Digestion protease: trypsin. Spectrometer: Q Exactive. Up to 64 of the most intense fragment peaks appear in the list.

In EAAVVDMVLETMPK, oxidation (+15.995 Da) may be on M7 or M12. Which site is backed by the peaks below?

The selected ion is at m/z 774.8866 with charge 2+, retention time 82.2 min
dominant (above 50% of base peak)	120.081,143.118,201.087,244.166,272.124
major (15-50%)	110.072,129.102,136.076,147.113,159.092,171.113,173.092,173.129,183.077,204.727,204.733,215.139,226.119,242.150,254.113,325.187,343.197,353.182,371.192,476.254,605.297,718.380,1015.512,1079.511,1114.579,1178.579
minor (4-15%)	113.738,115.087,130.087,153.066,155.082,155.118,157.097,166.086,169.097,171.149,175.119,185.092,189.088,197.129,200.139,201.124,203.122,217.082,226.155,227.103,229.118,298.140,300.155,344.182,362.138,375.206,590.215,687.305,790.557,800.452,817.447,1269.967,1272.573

Looking at y4 at 476.254, y5 at 605.297 and y6 at 718.380, the match is with M7, not with M12. The modified site is M7, giving EAAVVDM[Oxidation]VLETMPK.

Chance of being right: 0.99
Peak assignments:
272.124	b3
244.166	y2
201.087	b2
143.118	internal-AV-CO
1079.511	y9
129.102	y1-H2O
242.150	internal-AAV
1114.579	y10-CH4SO
1178.579	y10
254.113	b3-H2O
173.092	a2
147.113	y1
1015.512	y9-CH4SO
605.297	y5
476.254	y4
353.182	b4-H2O
371.192	b4
718.380	y6
171.113	internal-AV
183.077	b2-H2O
343.197	a4
375.206	y3
130.087	y1-NH3
226.155	y2-H2O
362.138	internal-VDM[Oxidation]
817.447	y7
344.182	internal-LET